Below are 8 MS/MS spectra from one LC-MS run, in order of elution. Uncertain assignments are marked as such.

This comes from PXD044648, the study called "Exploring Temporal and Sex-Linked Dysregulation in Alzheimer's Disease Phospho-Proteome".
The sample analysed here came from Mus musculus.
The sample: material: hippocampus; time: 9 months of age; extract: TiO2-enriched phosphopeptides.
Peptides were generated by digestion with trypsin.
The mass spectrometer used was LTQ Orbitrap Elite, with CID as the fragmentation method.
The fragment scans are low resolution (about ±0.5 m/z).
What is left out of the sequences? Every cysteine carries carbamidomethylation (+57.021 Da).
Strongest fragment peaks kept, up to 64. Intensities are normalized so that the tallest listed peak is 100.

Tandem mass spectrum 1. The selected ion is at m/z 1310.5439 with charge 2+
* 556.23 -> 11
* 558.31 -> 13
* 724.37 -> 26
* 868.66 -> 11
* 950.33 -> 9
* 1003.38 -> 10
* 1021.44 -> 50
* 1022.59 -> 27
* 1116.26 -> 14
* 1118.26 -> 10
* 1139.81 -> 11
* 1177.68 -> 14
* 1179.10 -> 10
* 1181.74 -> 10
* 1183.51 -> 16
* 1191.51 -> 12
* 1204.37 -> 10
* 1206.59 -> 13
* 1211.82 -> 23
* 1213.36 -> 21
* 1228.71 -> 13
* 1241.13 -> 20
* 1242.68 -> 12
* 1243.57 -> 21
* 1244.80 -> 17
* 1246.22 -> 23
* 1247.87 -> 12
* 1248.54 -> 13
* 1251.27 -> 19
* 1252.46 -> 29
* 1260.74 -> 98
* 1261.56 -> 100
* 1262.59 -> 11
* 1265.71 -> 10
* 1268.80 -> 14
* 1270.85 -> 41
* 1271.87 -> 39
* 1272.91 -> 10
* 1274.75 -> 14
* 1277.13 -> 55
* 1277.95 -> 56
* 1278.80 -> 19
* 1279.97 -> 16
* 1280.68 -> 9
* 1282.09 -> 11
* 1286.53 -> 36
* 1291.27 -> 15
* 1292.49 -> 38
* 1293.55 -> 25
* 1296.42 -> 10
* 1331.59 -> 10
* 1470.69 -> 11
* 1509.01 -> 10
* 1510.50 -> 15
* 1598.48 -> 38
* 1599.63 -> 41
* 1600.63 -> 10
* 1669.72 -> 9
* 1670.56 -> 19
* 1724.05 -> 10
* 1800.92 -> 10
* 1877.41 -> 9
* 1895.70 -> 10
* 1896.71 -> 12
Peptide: LSPEEPAPEAPET(ph)PET(ph)PEAPGGSAV selected as M+1, uncertain, 55% / LSPEEPAPEAPETPET(ph)PEAPGGS(ph)AV selected as M+1, outside chance, 10%
The doubt is over which residue is modified.
Ion assignments, assuming the first:
ion	m/z
b5	556.23
y7	558.31
b7	724.37
b9	950.33
b10-H2O	1003.38
b10	1021.44
b10 iso1	1022.59
b11	1118.26
y12	1191.51
parent-H3PO4++	1260.74
y15	1598.48
y15 iso1	1599.63
y16	1669.72
y18	1895.70
y18 iso1	1896.71

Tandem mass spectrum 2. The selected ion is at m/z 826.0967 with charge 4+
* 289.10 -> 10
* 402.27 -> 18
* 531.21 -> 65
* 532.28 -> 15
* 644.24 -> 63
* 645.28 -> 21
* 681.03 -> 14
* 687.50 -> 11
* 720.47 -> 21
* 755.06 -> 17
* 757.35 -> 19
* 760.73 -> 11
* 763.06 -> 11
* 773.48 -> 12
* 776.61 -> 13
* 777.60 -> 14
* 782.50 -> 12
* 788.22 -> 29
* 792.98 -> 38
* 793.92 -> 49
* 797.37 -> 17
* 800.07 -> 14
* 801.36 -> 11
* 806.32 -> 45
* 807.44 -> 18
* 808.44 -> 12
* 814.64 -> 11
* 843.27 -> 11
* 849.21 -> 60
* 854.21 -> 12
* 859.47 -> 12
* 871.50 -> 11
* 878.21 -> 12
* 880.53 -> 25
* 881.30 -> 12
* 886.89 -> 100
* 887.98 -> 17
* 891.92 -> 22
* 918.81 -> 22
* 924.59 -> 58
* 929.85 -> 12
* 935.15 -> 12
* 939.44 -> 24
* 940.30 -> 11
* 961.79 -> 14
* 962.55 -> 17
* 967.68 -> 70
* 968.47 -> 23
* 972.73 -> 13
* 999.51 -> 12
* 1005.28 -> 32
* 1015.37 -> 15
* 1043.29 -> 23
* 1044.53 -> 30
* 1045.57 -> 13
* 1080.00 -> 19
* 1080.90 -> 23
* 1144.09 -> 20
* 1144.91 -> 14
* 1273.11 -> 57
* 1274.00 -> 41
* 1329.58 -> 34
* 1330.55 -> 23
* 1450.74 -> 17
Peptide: none found

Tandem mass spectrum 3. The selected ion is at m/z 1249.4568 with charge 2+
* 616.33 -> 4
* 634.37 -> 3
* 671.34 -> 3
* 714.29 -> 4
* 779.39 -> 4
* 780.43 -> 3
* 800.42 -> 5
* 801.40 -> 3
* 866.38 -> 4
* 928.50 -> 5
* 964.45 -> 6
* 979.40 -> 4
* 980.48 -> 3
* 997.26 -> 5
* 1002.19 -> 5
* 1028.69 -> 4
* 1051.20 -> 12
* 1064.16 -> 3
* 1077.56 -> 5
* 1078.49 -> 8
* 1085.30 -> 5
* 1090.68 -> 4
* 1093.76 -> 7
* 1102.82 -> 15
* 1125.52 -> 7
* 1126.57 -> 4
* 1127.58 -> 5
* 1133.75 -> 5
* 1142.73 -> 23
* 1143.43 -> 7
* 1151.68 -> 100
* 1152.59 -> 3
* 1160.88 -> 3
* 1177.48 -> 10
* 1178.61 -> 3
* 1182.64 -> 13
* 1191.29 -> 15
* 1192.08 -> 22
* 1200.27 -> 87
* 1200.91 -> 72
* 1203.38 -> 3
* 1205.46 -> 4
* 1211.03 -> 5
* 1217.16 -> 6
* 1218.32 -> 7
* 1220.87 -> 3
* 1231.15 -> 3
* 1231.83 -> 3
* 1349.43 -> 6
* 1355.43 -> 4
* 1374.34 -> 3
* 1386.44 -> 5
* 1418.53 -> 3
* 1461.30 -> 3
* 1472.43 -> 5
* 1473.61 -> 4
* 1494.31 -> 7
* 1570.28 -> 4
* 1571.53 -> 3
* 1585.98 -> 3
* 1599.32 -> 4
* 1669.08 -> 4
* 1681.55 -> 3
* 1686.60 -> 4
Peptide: VAELEEEQS(ph)QGS(ph)SSYS(ph)DWVK, uncertain, 40% / VAELEEEQS(ph)QGSS(ph)SYS(ph)DWVK, outside chance, 30% / VAELEEEQS(ph)QGS(ph)SS(ph)YSDWVK, outside chance, 5% / VAELEEEQSQGS(ph)S(ph)SYS(ph)DWVK, outside chance, 5%
The doubt is over which residue is modified.
Ion assignments, assuming the first:
ion	m/z
y5-H3PO4	616.33
b6	671.34
y5	714.29
y6-H3PO4	779.39
b7	800.42
b7 iso1	801.40
y7-H3PO4	866.38
b8	928.50
y7	964.45
b9-H3PO4	997.26
y8	1051.20
b9-NH3	1078.49
b10-H3PO4	1125.52
b10-H3PO4 iso1	1126.57
y10-H3PO4	1177.48
y10-H3PO4 iso1	1178.61
b11-H3PO4	1182.64
y19-H2O++ or y19-NH3++	1191.29
parent-H3PO4++	1200.27
b10-H2O	1205.46
y9	1218.32
b12-H3PO4	1349.43
y11-NH3	1386.44
y12-H3PO4	1472.43
y12-H3PO4 iso1	1473.61
y12	1570.28
y13-NH3	1681.55
b15-H3PO4	1686.60

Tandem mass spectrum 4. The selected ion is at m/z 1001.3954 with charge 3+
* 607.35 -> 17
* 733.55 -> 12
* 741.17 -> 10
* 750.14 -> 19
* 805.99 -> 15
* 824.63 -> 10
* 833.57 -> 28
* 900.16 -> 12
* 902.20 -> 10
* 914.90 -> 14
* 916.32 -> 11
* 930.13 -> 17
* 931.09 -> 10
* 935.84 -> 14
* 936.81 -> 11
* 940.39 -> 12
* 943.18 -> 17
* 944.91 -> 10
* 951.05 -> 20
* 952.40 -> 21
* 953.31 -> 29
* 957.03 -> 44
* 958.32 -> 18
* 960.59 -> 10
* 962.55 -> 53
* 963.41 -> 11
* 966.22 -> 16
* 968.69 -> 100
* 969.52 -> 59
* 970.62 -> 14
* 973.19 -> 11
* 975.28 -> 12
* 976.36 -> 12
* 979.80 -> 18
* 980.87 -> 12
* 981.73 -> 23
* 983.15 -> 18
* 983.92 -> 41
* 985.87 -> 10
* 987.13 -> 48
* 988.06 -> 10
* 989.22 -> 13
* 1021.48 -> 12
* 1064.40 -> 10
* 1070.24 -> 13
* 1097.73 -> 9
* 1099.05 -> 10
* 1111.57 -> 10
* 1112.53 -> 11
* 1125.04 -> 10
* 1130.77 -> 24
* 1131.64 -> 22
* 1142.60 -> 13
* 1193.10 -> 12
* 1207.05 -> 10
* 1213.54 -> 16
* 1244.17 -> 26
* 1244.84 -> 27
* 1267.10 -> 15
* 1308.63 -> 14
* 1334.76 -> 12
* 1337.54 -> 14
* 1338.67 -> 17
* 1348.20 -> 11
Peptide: GYSYFTGSS(ph)PPLS(ph)PSTPSES(ph)PTFSPGK, outside chance, 30% / GYSYFTGSS(ph)PPLS(ph)PSTPSESPTFS(ph)PGK, outside chance, 15%
The doubt is over which residue is modified.
Ion assignments, assuming the first:
ion	m/z
y7	733.55
y14++	750.14
y15++	833.57
parent-H3PO4+++	968.69
y18++	987.13
y21++	1142.60
y22++	1193.10
y11	1213.54
b12	1337.54
y24++	1348.20

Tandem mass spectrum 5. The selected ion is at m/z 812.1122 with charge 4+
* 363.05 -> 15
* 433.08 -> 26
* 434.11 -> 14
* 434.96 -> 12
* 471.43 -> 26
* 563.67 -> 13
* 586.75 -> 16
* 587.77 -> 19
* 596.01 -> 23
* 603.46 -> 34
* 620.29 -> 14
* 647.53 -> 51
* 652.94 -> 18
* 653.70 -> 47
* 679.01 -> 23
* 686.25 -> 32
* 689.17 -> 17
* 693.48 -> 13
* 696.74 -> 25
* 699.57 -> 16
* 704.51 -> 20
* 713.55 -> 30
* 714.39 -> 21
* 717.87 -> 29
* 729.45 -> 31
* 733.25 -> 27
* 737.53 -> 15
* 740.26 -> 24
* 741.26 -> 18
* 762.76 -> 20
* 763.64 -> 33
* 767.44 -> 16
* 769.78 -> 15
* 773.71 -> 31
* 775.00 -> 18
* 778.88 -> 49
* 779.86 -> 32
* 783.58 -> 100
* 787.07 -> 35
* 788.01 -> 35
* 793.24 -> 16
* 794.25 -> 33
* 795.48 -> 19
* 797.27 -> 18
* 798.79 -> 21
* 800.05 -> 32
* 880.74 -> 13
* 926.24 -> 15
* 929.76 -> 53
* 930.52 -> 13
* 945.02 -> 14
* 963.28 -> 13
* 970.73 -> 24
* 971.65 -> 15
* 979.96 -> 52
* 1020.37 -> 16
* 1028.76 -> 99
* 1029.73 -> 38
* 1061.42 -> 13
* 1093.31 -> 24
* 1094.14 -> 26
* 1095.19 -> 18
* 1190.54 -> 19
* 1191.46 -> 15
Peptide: DTSSNDIN(deam)GGVEPTPS(ph)TVSTPS(ph)PSADLLGLR, uncertain, 60% / DTSSNDINGGVEPTPS(ph)TVSTPS(ph)PSADLLGLR selected as M+1, outside chance, 5%
A deamidated peptide is hard to tell from a heavier isotope of the unmodified one.
Ion assignments, assuming the first:
ion	m/z
y9++	471.43
y11++	603.46
b6	620.29
y6	686.25
b7	733.25
parent-H3PO4++++	788.01
y15++	797.27
y16++ or y17-H3PO4++	880.74
y17++	929.76
b19++	970.73
y18++	979.96
y19++	1028.76
b11	1061.42
y20++	1093.31
b12	1190.54
b12 iso1	1191.46

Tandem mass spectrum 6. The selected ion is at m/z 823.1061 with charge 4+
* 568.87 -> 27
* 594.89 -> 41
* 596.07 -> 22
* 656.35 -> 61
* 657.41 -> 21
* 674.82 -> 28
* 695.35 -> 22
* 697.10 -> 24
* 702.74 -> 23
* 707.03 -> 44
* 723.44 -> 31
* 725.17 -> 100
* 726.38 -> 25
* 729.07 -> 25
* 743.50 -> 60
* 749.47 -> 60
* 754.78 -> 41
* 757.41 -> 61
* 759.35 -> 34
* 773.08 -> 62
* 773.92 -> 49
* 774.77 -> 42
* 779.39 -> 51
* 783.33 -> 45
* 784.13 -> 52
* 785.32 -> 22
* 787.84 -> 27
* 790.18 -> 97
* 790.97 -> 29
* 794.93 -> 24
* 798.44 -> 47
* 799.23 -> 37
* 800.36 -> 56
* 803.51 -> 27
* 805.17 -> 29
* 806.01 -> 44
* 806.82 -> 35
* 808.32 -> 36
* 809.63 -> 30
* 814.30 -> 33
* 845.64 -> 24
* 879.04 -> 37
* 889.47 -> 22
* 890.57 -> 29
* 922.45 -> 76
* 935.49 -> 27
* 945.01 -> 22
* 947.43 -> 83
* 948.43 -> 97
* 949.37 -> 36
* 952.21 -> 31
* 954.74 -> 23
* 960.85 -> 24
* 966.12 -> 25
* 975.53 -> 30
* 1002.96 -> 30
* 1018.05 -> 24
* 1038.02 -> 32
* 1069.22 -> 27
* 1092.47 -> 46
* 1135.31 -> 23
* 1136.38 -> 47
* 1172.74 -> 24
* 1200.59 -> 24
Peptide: SAPPAGDEPLAET(ph)ESES(ph)EAELAGFSPVVDVK selected as M+1, outside chance, 30% / SAPPAGDEPLAETES(ph)ES(ph)EAELAGFSPVVDVK selected as M+1, outside chance, 25% / SAPPAGDEPLAET(ph)ES(ph)ESEAELAGFSPVVDVK selected as M+1, outside chance, 15% / S(ph)APPAGDEPLAETESES(ph)EAELAGFSPVVDVK selected as M+1, outside chance, 10%
The doubt is over which residue is modified.
Ion assignments, assuming the first:
ion	m/z
y6	656.35
y6 iso1	657.41
b8	725.17
y7	743.50
parent-H3PO4++++	798.44
y15++	814.30
y16++	879.04
y8	890.57
y17++	922.45
b10	935.49
y9	947.43
b19-H3PO4++	966.12
b12	1135.31
b21++	1136.38

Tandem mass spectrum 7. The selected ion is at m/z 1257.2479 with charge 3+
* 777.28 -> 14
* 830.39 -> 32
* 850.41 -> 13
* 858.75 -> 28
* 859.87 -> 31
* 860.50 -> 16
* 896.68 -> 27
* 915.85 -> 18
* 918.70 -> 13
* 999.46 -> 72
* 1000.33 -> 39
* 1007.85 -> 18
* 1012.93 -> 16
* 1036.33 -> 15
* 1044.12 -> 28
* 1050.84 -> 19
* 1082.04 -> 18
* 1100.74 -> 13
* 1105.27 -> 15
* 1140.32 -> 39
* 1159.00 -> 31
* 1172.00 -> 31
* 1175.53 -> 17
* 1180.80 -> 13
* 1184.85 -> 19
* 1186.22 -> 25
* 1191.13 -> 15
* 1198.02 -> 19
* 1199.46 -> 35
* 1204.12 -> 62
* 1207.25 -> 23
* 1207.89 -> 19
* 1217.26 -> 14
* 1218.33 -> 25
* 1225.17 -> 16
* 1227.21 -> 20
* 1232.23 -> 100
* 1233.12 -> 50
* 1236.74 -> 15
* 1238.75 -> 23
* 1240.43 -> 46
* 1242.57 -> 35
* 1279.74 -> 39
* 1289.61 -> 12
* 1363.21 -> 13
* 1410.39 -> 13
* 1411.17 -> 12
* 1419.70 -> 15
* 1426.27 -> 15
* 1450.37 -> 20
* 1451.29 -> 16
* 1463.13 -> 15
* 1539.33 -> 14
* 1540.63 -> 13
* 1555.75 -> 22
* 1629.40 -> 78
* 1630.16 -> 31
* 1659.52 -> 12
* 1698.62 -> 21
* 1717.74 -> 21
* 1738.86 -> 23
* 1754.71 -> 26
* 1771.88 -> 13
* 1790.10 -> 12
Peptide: EATPLPPPEN(deam)SSS(ph)PSSLPALGPLWTTNEEGGEAVEK, outside chance, 25% / EATPLPPPENSSS(ph)PSSLPALGPLWTTNEEGGEAVEK selected as M+1, outside chance, 20% / EATPLPPPENSSS(ph)PSSLPALGPLWTTN(deam)EEGGEAVEK, outside chance, 10% / EATPLPPPENS(ph)SSPSSLPALGPLWTTNEEGGEAVEK selected as M+1, outside chance, 5%
Ion assignments, assuming the first:
ion	m/z
y15++ or b16++	830.39
y19++	999.46
b27-H3PO4++	1363.21
y27++	1419.70
b16 or y15	1659.52
b34-H2O++	1738.86
b17-H2O	1754.71
b18-H3PO4 or y35-H3PO4++	1771.88

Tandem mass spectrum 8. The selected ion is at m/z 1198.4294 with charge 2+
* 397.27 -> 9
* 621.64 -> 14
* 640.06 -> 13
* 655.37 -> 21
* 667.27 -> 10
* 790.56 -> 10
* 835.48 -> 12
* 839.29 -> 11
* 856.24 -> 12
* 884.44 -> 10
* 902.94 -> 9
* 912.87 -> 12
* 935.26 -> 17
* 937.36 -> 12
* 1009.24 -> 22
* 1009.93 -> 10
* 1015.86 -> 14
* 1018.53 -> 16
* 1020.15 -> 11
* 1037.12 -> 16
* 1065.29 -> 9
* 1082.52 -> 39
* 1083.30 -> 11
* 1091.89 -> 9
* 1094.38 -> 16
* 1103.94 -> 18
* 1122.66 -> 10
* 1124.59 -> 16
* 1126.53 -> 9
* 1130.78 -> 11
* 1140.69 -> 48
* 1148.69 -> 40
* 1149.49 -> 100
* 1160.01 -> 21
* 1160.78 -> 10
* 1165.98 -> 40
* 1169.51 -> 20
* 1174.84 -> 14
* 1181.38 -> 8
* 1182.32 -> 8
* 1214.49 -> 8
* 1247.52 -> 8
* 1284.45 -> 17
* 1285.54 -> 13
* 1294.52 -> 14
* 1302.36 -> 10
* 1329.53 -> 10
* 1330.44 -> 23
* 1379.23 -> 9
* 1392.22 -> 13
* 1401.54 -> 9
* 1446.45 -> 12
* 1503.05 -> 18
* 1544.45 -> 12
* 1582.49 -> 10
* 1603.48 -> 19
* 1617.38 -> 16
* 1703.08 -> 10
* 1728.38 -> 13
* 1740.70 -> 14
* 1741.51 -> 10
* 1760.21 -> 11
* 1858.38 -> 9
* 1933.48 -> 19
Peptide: LSSSSSSESASSSSSGS(ph)SSDSSDSE selected as M+1, outside chance, 15% / LSSSSSSESASSSSSGSSS(ph)DSSDSE selected as M+1, outside chance, 5% / LSSSSSSESASSSSSGSS(ph)SDSSDSE selected as M+1, outside chance, 5%
The doubt is over which residue is modified.
Ion assignments, assuming the first:
ion	m/z
y10	1037.12
parent-H3PO4++	1148.69
b17	1582.49
y20	1933.48